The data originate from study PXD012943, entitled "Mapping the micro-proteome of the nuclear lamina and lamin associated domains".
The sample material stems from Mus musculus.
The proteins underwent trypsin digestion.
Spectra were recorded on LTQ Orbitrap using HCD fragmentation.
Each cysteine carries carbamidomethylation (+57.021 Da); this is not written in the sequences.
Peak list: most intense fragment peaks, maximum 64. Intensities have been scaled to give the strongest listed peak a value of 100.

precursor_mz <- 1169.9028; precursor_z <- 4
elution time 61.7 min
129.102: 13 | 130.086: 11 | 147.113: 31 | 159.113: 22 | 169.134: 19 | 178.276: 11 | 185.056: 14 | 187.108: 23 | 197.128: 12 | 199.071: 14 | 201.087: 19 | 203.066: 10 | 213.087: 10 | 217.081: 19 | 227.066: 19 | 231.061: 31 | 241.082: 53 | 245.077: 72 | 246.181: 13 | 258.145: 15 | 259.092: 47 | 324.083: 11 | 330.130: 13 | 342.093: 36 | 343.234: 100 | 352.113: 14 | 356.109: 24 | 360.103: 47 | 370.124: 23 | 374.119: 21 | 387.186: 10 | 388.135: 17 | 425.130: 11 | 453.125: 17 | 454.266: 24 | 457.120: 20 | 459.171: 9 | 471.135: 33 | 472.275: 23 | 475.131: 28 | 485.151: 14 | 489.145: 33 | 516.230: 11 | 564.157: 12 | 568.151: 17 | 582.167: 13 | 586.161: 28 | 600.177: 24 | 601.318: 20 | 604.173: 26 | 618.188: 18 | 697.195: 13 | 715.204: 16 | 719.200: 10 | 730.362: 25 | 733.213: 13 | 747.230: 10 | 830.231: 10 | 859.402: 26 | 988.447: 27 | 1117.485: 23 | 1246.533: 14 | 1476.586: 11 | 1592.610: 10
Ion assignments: 147.113: y1, 246.181: y2, 343.234: y3, 472.275: y4, 601.318: y5, 730.362: y6, 859.402: y7, 988.447: y8, 1117.485: y9, 1246.533: y10, 1476.586: y12, 187.108: b2, 258.145: b3, 387.186: b4, 516.230: b5, 129.102: y1-H2O, 130.086: y1-NH3, 454.266: y4-H2O, 159.113: a2, 330.130: int. AEE, 342.093: int. EDD-H2O, 356.109: int. EED-H2O, 360.103: int. EDD, 370.124: int. EEE-H2O, 374.119: int. EED, 388.135: int. EEE, 459.171: int. AEEE, 475.131: int. DEDD, 489.145: int. EEDD
Suggested sequence: SVAEEEDDEEEDEDDEDEDDEEEDDEDDDEEEEEEEPVK (0.90)
Modified residues: none | Intensity explained: 50% | Bonds covered: 15 of 38 | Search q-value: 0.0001 | Taxon: Mus musculus | Neutral mass: 4675.582 Da